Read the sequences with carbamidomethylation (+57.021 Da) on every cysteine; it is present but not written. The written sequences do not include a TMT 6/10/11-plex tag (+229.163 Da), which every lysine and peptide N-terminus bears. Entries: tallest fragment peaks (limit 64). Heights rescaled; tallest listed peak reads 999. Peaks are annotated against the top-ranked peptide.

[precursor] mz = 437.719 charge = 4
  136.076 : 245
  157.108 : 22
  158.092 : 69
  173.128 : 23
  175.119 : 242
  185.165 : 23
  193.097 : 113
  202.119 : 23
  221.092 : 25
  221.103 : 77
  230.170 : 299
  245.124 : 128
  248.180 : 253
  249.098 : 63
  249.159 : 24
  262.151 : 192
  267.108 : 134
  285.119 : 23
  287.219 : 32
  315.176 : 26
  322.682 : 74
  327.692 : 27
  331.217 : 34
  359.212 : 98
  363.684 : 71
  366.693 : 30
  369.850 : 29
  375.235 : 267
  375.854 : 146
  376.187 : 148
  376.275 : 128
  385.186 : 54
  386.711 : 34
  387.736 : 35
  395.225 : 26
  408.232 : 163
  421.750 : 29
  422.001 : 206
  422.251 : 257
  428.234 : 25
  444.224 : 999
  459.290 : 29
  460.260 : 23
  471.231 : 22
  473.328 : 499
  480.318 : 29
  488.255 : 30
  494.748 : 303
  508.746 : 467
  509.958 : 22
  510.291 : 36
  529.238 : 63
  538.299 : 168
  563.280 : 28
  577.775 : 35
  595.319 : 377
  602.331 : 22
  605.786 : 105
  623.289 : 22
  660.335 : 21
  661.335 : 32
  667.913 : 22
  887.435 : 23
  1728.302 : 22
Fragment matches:
175.119,y1 +R
262.151,y2 +S
375.235,y3 +I
538.299,y4 +Y
595.319,y5 +G
366.693,y6^2 +H
359.212,b1 +E
488.255,b2 +E
322.682,b3^2 +R
386.711,b4^2 +Q
887.435,b5 +D
444.224,b5^2
508.746,b6^2 +E
385.186,b7^3 +H
605.786,b8^2 +G
157.108,y1-18
158.092,y1-17
245.124,y2-17
331.217,a1
460.260,a2
193.097,internal GY-28
221.092,internal GY
249.098,internal EH-18
267.108,internal EH
471.231,internal HGYI
529.238,internal ERQD
136.076,Imm-Y
230.170,whole tag
Candidates, best first:
  EERQDEHGYISR: 99%
PTMs: only the fixed ones
Chemical formula: C70[13C]4H115N22[15N]O26
Calculated mass: 1746.8488 Da
Explained intensity: 60%
Cleavages seen: 11 of 11
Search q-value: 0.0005
Taxon: Homo sapiens
Observed mass: 1746.847 Da
Peptide ends: one end was not made by the enzyme
Residues whose order the peaks leave open: none

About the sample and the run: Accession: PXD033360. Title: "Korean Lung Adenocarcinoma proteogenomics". organism=Homo sapiens. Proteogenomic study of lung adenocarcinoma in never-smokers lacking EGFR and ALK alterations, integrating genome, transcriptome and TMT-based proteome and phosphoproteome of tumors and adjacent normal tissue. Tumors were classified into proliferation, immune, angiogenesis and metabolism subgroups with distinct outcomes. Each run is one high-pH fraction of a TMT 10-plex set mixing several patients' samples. Digestion was done with trypsin. For these measurements the instrument was Q Exactive and fragmentation was done by HCD.